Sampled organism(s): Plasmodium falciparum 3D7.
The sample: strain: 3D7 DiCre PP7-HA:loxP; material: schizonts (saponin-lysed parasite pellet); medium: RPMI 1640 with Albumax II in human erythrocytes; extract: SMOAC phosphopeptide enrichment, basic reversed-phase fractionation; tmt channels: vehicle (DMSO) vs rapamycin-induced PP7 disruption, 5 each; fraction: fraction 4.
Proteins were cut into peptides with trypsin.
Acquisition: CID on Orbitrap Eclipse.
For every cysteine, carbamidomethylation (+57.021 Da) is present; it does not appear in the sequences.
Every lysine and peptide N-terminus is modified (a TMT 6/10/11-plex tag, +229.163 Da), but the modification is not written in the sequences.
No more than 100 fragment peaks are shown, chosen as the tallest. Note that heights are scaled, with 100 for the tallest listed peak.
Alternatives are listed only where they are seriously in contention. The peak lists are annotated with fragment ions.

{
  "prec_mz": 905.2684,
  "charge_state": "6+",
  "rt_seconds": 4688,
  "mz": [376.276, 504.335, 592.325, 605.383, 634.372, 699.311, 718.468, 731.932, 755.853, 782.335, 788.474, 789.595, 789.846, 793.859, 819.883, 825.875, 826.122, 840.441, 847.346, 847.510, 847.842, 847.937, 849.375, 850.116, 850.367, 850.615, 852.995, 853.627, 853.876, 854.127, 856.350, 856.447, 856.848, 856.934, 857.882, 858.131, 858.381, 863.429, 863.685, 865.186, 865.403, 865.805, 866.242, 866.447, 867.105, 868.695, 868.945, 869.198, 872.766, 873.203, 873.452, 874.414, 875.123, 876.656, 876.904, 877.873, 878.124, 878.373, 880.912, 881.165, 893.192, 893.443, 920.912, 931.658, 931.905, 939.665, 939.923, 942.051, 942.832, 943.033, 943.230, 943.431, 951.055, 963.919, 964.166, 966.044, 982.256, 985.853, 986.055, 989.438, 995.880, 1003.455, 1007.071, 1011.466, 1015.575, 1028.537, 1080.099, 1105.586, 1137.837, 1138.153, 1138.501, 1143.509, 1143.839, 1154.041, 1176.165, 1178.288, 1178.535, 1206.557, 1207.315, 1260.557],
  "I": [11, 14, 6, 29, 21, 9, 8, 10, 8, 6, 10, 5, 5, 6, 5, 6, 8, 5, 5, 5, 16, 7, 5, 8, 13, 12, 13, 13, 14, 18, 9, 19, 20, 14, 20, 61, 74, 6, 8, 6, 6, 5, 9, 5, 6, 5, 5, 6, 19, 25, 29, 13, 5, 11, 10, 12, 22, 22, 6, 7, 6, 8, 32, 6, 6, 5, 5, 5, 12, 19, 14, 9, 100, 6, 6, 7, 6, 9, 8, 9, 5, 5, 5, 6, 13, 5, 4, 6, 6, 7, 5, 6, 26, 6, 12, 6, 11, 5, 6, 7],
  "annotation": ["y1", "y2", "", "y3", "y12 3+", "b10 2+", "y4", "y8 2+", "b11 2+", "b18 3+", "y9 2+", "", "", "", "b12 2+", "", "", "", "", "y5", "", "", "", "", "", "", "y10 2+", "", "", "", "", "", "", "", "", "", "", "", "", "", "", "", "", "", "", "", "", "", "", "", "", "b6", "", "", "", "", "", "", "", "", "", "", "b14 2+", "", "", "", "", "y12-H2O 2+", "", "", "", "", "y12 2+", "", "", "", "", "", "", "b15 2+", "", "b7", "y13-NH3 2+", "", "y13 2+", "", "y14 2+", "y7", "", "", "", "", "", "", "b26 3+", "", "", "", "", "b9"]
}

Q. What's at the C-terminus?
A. Lysine, K.

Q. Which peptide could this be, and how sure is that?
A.
1. QEGNTDEQEHIQSDHHDDKS(ph)NGNNEEPVELKEEEITQK (high)
2. QEGNTDEQEHIQS(ph)DHHDDKSNGNNEEPVELKEEEITQK (very low)

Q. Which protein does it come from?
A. RNA-binding protein, putative (PF3D7_0723900, Q8IBL4), residues 703 to 740.

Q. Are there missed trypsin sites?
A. Yes: after K19 and K31 (2 in all).

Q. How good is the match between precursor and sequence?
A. Computed m/z 905.2678, giving +0.7 ppm error.